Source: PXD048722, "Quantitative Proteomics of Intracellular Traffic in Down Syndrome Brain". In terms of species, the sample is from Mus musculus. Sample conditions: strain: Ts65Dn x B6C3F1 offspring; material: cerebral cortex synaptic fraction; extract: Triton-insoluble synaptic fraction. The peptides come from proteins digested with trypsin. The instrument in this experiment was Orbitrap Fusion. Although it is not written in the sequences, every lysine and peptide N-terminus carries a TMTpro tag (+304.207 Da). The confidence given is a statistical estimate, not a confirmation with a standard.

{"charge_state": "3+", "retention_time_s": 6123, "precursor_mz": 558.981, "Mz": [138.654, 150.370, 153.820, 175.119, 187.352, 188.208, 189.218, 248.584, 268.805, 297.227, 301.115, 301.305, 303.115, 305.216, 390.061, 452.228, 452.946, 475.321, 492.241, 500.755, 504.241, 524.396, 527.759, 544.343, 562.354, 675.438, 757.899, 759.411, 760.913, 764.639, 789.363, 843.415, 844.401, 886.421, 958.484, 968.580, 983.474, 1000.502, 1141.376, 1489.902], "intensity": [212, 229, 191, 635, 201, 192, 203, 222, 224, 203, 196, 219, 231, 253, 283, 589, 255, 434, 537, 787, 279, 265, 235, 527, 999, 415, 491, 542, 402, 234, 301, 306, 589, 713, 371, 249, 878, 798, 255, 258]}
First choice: GLSLPPACTRAER - highly likely
Modified residues: only the fixed ones; Monoisotopic mass: 1673.9208 Da; Explained intensity: 51%; Bond coverage: 5 of 12; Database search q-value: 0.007; Protein's organism: Mus musculus; Order not fixed by the main ion series: G1-L2, P6-E12
Annotation:
175.119 → y1
305.216 → cleaved tag
452.228 → y8++
475.321 → b2
492.241 → y9-NH3++
500.755 → y9++
544.343 → b3-H2O
562.354 → b3
675.438 → b4
789.363 → y7-NH3
886.421 → y8-NH3
983.474 → y9-NH3
1000.502 → y9